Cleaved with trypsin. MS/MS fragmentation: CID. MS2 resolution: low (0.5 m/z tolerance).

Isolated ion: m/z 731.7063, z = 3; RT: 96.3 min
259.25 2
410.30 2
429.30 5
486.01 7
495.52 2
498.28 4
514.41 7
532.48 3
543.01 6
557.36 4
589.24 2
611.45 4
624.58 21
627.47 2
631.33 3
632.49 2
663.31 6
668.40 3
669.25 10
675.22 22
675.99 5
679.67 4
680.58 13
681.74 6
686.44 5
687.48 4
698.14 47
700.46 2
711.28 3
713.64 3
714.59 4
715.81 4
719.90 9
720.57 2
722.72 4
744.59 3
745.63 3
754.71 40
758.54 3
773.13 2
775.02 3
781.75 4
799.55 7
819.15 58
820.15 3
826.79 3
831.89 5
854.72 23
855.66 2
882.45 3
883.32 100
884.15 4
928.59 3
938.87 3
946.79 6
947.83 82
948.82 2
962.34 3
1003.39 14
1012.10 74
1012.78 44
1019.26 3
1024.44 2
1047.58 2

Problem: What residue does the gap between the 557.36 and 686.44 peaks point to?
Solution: The observed gap, 129.08, agrees with the residue mass of glutamate (E), 129.04.

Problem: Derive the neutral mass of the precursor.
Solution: Neutral mass: 2192.097 Da; formula: (m/z − 1.00728) × 3.

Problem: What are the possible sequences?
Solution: GIEEGAELFYGGPGK(+8.01)PEGLEK(+8.01)
How sure: confident, 99%

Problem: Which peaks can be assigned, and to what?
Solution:
ion	m/z
y6	680.58
y10 2+	514.41
y11 2+	543.01
y12 2+	624.58
y13 2+	698.14
y14 2+	754.71
y15 2+	819.15
y16 2+	854.72
y17 2+	883.32
y18 2+	947.83
y19 2+	1012.10
y19 3+	675.22
b4	429.30
b6	557.36
b7	686.44
y19-H2O 2+	1003.39
y19-H2O 3+	669.25
b7-H2O	668.40
b9-H2O	928.59
y6 isotope	681.74

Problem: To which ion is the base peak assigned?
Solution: For m/z 883.32, the assignment is y17 2+: the last 17 residues (GAELFYGGPGKPEGLEK), charge 2+.

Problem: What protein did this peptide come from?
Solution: Putative aldehyde dehydrogenase (SAV2122, Q99SD6), residues 337 to 357.

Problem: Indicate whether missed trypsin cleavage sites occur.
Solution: Missed sites: 0.